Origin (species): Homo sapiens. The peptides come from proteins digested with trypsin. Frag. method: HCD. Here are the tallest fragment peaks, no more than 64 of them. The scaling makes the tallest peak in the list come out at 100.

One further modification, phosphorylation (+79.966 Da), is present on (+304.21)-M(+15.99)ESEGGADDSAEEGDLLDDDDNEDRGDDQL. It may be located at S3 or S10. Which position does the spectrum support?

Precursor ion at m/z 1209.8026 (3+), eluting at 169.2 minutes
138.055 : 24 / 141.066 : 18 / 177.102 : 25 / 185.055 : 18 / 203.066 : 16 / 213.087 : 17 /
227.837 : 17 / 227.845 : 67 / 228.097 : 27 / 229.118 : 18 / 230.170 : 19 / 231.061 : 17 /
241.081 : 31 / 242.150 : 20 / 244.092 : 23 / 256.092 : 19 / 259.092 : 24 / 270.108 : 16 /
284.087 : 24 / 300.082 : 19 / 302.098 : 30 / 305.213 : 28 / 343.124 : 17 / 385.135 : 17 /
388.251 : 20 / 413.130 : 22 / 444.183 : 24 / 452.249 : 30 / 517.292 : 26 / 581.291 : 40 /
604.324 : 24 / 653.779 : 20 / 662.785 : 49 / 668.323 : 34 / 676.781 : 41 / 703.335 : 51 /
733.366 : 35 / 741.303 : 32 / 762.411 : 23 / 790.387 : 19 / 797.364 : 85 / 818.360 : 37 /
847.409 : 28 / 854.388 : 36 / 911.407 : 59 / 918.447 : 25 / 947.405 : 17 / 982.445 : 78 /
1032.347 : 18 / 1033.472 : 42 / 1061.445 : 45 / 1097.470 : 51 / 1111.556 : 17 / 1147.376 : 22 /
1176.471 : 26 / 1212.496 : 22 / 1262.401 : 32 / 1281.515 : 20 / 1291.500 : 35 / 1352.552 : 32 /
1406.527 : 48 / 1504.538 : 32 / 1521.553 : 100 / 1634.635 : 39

The peptide is (+304.21)-M(+15.99)ESEGGADDS(+79.97)AEEGDLLDDDDNEDRGDDQL, with the modification on S10. The evidence from b4 at 797.364, b6 at 911.407 and b7 at 982.445 fits S10 and not S3.

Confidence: 0.99
Peak identities: y13 at 1521.55; b4 at 797.36; b7 at 982.45; b6 at 911.41; b8 at 1097.47; y6 at 703.34; y12 at 1406.53; y9 at 1061.45; b8-CH4SO at 1033.47; b2 at 581.29; y14 at 1634.64; y7 at 818.36; b5 at 854.39; y11 at 1291.50; b4-CH4SO at 733.37; b3 at 668.32; y13-NH3 at 1504.54; b11-H3PO4 at 1352.55; internal-EE-H2O at 241.08; b1 at 452.25; internal-ADD at 302.10; b6-CH4SO at 847.41; intact tag at 305.21; b2-CH4SO at 517.29; y10 at 1176.47; b7-CH4SO at 918.45; b3-CH4SO at 604.32; internal-DRGD at 444.18; internal-EE at 259.09; internal-NE at 244.09; b9 at 1212.50; b10-H3PO4 at 1281.52; y2-H2O at 242.15; b5-CH4SO at 790.39; internal-DL at 229.12; internal-DD at 231.06; y8 at 947.41; internal-DD-CO at 203.07